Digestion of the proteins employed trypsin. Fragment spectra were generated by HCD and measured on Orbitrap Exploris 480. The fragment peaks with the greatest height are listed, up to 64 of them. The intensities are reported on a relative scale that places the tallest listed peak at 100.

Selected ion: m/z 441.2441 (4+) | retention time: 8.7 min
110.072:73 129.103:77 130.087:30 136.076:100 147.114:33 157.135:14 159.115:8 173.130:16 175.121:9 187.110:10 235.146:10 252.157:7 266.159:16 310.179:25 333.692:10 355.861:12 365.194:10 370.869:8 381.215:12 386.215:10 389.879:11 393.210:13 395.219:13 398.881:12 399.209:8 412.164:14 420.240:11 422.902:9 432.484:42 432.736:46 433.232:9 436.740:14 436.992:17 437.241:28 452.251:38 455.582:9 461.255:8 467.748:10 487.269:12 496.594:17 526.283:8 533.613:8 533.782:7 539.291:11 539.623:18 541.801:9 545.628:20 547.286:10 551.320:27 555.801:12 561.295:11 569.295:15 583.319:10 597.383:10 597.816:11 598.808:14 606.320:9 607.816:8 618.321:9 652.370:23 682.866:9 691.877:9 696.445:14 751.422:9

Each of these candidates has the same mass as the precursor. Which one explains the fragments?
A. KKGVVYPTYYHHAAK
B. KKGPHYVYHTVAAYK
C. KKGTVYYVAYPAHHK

Answer: B

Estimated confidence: 99%
Matched peaks:
ion	m/z
Imm-H	110.07
b2++	129.10
y1-NH3	130.09
Imm-Y	136.08
y1	147.11
b5-NH3++	266.16
y2	310.18
b9+++	370.87
y3	381.22
y7-H2O++	386.22
y7++	395.22
int. KGPH	420.24
parent-H2O++++	436.74
parent-NH3++++	436.99
parent-NH3++++ isotope	437.24
y4	452.25
b12+++	461.26
y8-H2O++	467.75
b8++	487.27
y9++	526.28
b14+++	539.29
b14+++ isotope	539.62
b9-NH3++	547.29
y5	551.32
b9++	555.80
b10-NH3++	597.82
y10-H2O++	598.81
b10++	606.32
y10++	607.82
y6	652.37
b12-NH3++	682.87